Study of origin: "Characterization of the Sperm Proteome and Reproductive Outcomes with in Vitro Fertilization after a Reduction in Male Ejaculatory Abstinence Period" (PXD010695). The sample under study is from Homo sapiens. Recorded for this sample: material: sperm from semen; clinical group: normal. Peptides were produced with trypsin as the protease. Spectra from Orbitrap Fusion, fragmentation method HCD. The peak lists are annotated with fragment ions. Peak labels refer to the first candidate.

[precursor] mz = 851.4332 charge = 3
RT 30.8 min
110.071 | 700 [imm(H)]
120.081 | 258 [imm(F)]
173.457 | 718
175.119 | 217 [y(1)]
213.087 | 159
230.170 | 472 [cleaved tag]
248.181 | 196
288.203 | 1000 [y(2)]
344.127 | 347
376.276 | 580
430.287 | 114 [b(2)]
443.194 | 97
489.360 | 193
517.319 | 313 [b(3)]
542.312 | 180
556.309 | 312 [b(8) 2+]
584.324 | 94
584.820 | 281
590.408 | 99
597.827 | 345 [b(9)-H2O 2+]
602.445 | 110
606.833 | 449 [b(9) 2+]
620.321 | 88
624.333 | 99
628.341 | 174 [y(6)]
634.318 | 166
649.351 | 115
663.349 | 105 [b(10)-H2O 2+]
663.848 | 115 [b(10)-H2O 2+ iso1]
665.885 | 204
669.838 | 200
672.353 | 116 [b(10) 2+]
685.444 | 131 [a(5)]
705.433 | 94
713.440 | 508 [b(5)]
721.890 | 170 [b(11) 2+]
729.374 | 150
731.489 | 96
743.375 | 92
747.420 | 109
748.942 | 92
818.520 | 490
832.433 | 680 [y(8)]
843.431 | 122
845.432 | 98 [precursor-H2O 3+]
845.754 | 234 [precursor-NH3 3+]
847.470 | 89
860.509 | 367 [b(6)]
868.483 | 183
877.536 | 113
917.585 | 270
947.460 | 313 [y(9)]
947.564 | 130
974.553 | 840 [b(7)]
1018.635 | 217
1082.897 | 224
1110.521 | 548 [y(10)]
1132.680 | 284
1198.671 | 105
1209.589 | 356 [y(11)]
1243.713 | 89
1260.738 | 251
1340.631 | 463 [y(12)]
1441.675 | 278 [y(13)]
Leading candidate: (+229.16)-SLSPVFNHTMVYDGFGPADLR
Probability correct: 99%
Alternatives: -
Mods: a TMT 6/10/11-plex tag on the N-terminus
Formula: C113[13C]4H175N28[15N]O33S
Monoisotopic mass: 2551.2732 Da
Error: +1.8 ppm
Protein's organism: Homo sapiens